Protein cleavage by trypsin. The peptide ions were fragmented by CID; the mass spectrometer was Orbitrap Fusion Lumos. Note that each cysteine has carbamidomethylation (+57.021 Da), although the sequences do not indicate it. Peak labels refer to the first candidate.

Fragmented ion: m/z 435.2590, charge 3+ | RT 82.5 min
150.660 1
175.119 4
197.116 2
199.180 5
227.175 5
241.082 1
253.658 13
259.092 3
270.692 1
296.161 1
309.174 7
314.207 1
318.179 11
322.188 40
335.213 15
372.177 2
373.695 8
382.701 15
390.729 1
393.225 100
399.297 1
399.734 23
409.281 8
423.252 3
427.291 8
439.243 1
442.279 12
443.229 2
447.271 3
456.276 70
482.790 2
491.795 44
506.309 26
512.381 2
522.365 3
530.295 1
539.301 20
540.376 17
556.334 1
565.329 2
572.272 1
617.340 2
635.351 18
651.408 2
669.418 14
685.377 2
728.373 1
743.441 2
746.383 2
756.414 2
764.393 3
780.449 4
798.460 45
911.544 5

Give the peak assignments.
175.12 -> y1 +R, 322.19 -> y2 +F, 393.23 -> y3 +A, 197.12 -> y3^2+, 506.31 -> y4 +I, 253.66 -> y4^2+, 635.35 -> y5 +E, 318.18 -> y5^2+, 764.39 -> y6 +E, 382.70 -> y6^2+, 439.24 -> y7^2+ +I, 539.30 -> y9^2+ +SL, 227.18 -> b2 +LI, 314.21 -> b3 +S, 427.29 -> b4 +L, 540.38 -> b5 +I, 669.42 -> b6 +E, 798.46 -> b7 +E, 911.54 -> b8 +I, 617.34 -> y5-H2O, 309.17 -> y5-H2O^2+, 746.38 -> y6-H2O, 373.70 -> y6-H2O^2+, 530.30 -> y9-H2O^2+, 409.28 -> b4-H2O, 522.37 -> b5-H2O, 651.41 -> b6-H2O, 780.45 -> b7-H2O, 199.18 -> a2, 399.30 -> a4, 512.38 -> a5, 241.08 -> internal-EE-H2O, 259.09 -> internal-EE, 372.18 -> internal-IEE

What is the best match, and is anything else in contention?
{"LISLIEEIAFR": "99%"}